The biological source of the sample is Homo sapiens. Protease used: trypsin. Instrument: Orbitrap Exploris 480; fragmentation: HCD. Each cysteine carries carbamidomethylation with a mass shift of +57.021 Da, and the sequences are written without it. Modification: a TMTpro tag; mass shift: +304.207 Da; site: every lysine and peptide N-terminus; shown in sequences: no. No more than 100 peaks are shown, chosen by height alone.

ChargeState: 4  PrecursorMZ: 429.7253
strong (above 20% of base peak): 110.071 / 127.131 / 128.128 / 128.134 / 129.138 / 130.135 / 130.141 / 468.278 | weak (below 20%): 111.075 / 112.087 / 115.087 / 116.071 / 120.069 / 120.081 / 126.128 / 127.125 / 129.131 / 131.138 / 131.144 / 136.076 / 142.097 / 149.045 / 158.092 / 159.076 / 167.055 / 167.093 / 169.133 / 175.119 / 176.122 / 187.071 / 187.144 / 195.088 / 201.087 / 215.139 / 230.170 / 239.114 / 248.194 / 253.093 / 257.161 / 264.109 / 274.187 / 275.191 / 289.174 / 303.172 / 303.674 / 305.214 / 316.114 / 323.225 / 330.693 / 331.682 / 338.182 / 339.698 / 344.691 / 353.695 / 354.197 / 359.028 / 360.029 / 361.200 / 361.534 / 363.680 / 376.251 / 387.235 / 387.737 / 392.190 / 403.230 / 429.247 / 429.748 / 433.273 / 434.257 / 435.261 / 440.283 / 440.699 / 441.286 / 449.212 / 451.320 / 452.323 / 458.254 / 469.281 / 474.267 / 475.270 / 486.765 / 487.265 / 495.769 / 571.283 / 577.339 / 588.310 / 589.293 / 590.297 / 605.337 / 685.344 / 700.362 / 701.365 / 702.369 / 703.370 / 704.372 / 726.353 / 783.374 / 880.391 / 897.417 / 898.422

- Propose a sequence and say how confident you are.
  YHTINGHN[+0.9840]AEVR
How sure: 99%

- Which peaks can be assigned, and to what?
  110.071 imm(H)
111.075 imm(H) 13C
112.087 imm(R-NH3)
126.128 reporter ion
127.125 reporter ion
127.131 reporter ion
128.128 reporter ion
128.134 reporter ion
129.131 reporter ion
129.138 reporter ion
130.135 reporter ion
130.141 reporter ion
131.138 reporter ion
131.144 reporter ion
136.076 imm(Y)
158.092 y1-NH3
159.076 internal N[+0.9840]A-CO
167.093 internal GH-CO
175.119 y1
176.122 y1 13C
187.071 internal N[+0.9840]A
187.144 internal TI-CO
195.088 internal GH
201.087 internal AE
215.139 internal TI
239.114 internal HT
253.093 internal HN[+0.9840]
257.161 y2-NH3
274.187 y2
275.191 y2 13C
303.172 b2++
303.674 b2++ 13C
305.214 tag ion
316.114 internal N[+0.9840]AE
344.691 b3-H2O++
353.695 b3++
354.197 b3++ 13C
363.680 y6++
392.190 y7++
403.230 y3
440.283 a1
440.699 y8-NH3++
441.286 a1 13C
449.212 y8++
458.254 b5-H2O++
468.278 b1
469.281 b1 13C
474.267 y4
475.270 y4 13C
486.765 b6-H2O++
487.265 b6-H2O++ 13C
495.769 b6++
571.283 y5-H2O
577.339 a2
589.293 y5
590.297 y5 13C
605.337 b2
726.353 y6
783.374 y7
880.391 y8-NH3
897.417 y8
898.422 y8 13C

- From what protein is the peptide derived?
  Heterogeneous nuclear ribonucleoproteins A2/B1 (HNRNPA2B1, P22626), residues 174 to 185.

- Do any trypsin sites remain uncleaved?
  Count: 0.

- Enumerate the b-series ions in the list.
  b1, b2, b3 and b6.